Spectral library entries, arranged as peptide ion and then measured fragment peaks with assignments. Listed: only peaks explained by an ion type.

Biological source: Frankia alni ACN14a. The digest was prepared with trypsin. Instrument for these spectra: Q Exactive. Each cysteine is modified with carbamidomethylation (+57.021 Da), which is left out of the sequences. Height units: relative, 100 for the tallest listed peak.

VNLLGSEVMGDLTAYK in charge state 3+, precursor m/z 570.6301
129.103:16 (y1-H2O)
136.076:22 (Y immonium)
147.113:17 (y1)
214.119:52 (b2)
304.096:9 (MGD internal)
310.176:29 (y2)
327.203:47 (b3)
341.218:8 (NLL internal)
381.212:23 (y3)
440.285:8 (b4)
482.265:25 (y4)
595.346:25 (y5)
695.370:11 (b7-H2O)
696.362:13 (b7-NH3)
710.369:12 (y6)
713.378:17 (b7)
767.394:100 (y7)
898.436:54 (y8)
Estimated confidence: 99%

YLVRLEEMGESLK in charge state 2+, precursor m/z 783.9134
112.087:7 (R-NH3 immonium)
129.102:85 (y1-H2O)
130.086:62 (y1-NH3)
136.076:63 (Y immonium)
147.113:98 (y1)
173.128:9 (SL-CO internal)
187.071:15 (GE internal)
201.123:9 (SL internal)
249.160:32 (a2)
260.197:36 (y2)
274.103:7 (GES internal)
277.156:25 (b2)
347.229:54 (y3)
533.291:19 (y5)
645.309:16 (b11-H2O++)
664.329:23 (y6)
774.900:100 (prec-H2O++)
793.372:15 (y7)
903.495:54 (b7)
1034.537:40 (b8)
1091.561:30 (b9)
1192.602:22 (a10)
1220.597:64 (b10)
1279.642:18 (a11)
1289.632:35 (b11-H2O)
1307.629:65 (b11)
1392.722:48 (a12)
1420.709:37 (b12)
Estimated confidence: 99%

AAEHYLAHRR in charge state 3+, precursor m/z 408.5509
86.097:5 (L/I immonium)
102.056:17 (E immonium)
110.072:43 (H immonium)
112.087:12 (R-NH3 immonium)
115.087:77 (a2)
136.075:8 (Y immonium)
143.082:43 (b2)
157.108:6 (y1-H2O)
158.092:5 (y1-NH3)
173.092:12 (AE-CO internal)
175.119:56 (y1)
201.086:8 (AE internal)
249.098:24 (EH-H2O internal)
267.109:14 (EH internal)
270.161:10 (y4++)
273.133:8 (HY-CO internal)
301.129:11 (HY internal)
318.179:62 (y7+++)
326.704:18 (y5++)
384.872:27 (y9+++)
385.206:29 (y9+++ iso1)
399.724:9 (y6-NH3++)
430.170:6 (EHY internal)
451.249:3 (y3-NH3)
468.254:15 (y7-NH3++)
476.765:100 (y7++)
522.291:11 (y4-NH3)
532.281:25 (y8-H2O++)
541.286:78 (y8++)
568.289:7 (y9-NH3++)
576.805:51 (y9++)
635.375:10 (y5-NH3)
798.440:10 (y6-NH3)
815.457:5 (y6)
Estimated confidence: 99%

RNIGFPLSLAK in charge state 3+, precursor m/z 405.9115
84.081:7 (K-NH3 immonium)
86.097:32 (L/I immonium)
120.081:100 (F immonium)
129.102:14 (y1-H2O)
130.086:5 (y1-NH3)
147.113:12 (y1)
157.133:3 (LA-CO internal)
183.149:14 (PL-CO internal)
185.128:3 (LA internal)
200.139:4 (y2-H2O)
201.123:11 (y2-NH3)
211.144:8 (PL internal)
218.150:12 (y2)
221.131:6 (b4++)
228.135:2 (NI internal)
271.151:10 (b2)
272.158:3 (SLA internal)
280.166:5 (PLS-H2O internal)
298.175:9 (PLS internal)
302.152:4 (GFP internal)
314.705:20 (y6++)
331.234:4 (y3)
356.239:6 (a3)
384.233:9 (b3)
411.261:4 (PLSL internal)
413.263:8 (a4)
418.266:24 (y4)
441.257:70 (b4)
482.299:3 (PLSLA internal)
531.350:12 (y5)
560.330:27 (a5)
588.325:28 (b5)
628.402:30 (y6)
Estimated confidence: 99%